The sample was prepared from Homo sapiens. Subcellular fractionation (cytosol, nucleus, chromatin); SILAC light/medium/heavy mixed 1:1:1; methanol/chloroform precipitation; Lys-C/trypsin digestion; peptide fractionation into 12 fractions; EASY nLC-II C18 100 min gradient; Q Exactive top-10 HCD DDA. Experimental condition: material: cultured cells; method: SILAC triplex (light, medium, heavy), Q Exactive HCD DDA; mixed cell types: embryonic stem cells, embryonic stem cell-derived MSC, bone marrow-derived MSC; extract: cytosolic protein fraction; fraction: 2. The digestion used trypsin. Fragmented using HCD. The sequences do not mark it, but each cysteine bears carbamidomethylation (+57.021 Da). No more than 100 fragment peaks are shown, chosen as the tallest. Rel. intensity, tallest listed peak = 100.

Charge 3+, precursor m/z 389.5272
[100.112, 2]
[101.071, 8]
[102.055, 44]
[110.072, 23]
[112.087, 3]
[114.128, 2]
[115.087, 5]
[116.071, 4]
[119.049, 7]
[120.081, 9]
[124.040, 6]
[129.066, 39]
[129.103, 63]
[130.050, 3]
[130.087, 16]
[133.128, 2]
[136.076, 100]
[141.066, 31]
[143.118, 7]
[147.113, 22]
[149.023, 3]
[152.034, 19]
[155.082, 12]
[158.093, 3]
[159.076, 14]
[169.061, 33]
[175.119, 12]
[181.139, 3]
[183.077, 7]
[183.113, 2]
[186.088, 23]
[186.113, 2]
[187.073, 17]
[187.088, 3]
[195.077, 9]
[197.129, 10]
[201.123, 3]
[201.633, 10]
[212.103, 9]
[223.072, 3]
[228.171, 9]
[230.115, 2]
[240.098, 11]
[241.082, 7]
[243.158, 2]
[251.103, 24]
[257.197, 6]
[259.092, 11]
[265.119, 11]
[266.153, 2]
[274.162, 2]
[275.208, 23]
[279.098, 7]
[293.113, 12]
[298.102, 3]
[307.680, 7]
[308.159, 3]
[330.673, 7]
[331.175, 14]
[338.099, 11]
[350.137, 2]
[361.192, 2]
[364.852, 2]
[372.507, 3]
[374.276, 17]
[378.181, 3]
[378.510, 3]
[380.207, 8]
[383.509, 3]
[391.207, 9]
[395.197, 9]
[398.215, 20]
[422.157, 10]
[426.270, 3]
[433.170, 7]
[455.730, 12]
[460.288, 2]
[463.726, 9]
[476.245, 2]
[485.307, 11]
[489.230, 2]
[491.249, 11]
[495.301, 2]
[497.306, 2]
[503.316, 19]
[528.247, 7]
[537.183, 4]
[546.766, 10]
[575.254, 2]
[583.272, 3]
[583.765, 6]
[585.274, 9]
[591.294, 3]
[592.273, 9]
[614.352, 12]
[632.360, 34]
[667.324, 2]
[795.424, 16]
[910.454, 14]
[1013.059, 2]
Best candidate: GQADYEEVKK 99%
Molecular formula: C50H79N13O19
Error: -1.5 ppm
Matched intensity: 52%
Protein's organism: Homo sapiens
Order not fixed by the main ion series: G1-Q2
Peak labels: 147.11 is y1+, 275.21 is y2+, 374.28 is y3+, 503.32 is y4+, 632.36 is y5+, 795.42 is y6+, 398.22 is y6++, 910.45 is y7+, 455.73 is y7++, 491.25 is y8++, 186.09 is b2+, 129.10 is y1-H2O+, 130.09 is y1-NH3+, 257.20 is y2-H2O+, 485.31 is y4-H2O+, 243.16 is y4-H2O++, 614.35 is y5-H2O+, 307.68 is y5-H2O++, 546.77 is y9-NH3++, 169.06 is b2-NH3+, 240.10 is b3-NH3+, 158.09 is a2+, 350.14 is ADY internal, 422.16 is YEE internal, 537.18 is DYEE internal, 101.07 is Q immonium, 102.06 is E immonium, 136.08 is Y immonium